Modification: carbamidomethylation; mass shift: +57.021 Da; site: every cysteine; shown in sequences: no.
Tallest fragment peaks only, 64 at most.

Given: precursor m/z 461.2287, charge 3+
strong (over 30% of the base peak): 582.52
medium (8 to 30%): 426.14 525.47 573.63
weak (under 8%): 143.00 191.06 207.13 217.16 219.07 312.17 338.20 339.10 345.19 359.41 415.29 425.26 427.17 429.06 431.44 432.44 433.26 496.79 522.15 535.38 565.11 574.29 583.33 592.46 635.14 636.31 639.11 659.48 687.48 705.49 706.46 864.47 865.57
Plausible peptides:
#1 SMNGKPMGGSFLR (confidence 99%)
Formula: C58H96N18O17S2
Monoisotopic mass: 1380.6642 Da
Mass error: +0.0 ppm
Ions assigned:
- y8, 864.47
- y10²⁺, 525.47
- y11²⁺, 582.52
- b2, 219.07
- y11-H2O²⁺, 573.63
- a2, 191.06
- y8 M+1, 865.57

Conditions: The sample under study is from Arabidopsis thaliana. Digestion protease: trypsin. The measurements were made on LTQ Orbitrap Velos. Low-resolution MS/MS; allow 0.5 m/z on fragment masses.